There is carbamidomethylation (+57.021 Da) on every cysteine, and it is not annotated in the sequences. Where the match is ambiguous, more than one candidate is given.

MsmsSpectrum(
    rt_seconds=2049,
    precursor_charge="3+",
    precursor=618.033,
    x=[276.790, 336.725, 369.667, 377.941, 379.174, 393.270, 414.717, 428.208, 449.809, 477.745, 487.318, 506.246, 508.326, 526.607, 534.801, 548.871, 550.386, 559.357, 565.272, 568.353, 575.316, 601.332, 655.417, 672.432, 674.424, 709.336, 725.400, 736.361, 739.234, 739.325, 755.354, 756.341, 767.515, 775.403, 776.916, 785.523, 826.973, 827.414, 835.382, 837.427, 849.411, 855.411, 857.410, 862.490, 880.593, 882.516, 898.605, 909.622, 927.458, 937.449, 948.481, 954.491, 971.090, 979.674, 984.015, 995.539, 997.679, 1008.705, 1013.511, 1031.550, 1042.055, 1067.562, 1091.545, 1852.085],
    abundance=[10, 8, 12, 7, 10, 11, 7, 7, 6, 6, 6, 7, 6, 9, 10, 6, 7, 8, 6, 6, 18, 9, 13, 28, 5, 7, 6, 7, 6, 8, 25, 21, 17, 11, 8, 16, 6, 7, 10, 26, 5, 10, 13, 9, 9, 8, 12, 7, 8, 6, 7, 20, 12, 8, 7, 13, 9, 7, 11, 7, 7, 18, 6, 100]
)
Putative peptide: [+42.0106]-M[+15.9949]LPPWTLGLLLLATVR (90%)
Chemical formula: C88H146N20O21S
Explained intensity: 37%
Source protein: Pancreatic lipase-related protein 2 (PNLIPRP2, P54317)
Observed mass: 1851.077 Da
Order taken from the database: M1-G8, L12-R16
Fragment matches: 1852.085 prec, 672.432 y6, 954.491 b8, 1067.562 b9, 767.515 y7-H2O, 785.523 y7, 655.417 y6-NH3, 898.605 y8, 393.270 y7++, 880.593 y8-H2O, 559.357 y5, 336.725 y6++, 449.809 y8++

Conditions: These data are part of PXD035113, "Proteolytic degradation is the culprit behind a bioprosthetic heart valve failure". Source species: Homo sapiens. The peptides come from proteins digested with trypsin. The mass spectrometer used for acquisition was maXis.